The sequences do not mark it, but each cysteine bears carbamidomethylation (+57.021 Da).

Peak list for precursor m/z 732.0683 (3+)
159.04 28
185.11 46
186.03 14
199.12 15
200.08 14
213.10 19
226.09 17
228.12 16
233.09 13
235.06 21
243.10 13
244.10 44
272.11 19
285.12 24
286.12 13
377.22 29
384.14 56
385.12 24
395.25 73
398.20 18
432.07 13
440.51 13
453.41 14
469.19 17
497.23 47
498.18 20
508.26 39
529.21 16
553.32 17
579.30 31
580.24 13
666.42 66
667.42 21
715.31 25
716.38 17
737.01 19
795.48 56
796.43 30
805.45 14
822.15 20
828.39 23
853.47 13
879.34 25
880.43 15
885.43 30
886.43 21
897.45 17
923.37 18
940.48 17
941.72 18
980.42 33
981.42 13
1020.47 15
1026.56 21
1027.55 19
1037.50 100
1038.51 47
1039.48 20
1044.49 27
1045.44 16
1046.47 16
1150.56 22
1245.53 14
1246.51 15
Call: VFHLPTTTFIGGQESALPLR(+10.01) [99%]
Elemental formula: C95[13C]6H158N22[15N]4O28
Calculated mass: 2193.1822 Da
Bond coverage: 13 of 19
Source protein: 2-oxoglutarate dehydrogenase complex component E1 (OGDH, Q02218)
Taxon: Homo sapiens
Ion assignments: y1 = 185.11, y3-H2O = 377.22, b3 = 384.14, y3 = 395.25, y7(2+) = 398.20, a4 = 469.19, b4 = 497.23, b4+i = 498.18, y4 = 508.26, y5 = 579.30, y5+i = 580.24, y6 = 666.42, y6+i = 667.42, y7 = 795.48, b8-H2O = 879.34, b8-H2O+i = 880.43, b8 = 897.45, y8 = 923.37, y9 = 980.42, y9+i = 981.42, y10-NH3 = 1020.47, b9-H2O = 1026.56, y10 = 1037.50, y10+i = 1038.51, b9 = 1044.49, b9+i = 1045.44, y11 = 1150.56

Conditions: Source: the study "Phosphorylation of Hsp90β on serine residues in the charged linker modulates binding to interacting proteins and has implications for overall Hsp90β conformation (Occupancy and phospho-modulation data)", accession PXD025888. The sample is from Homo sapiens. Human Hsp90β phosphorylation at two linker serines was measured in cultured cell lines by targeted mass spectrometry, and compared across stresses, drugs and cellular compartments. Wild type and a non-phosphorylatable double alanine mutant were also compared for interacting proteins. The data come from Orbitrap Fusion. Fragment m/z values are accurate only to about 0.5.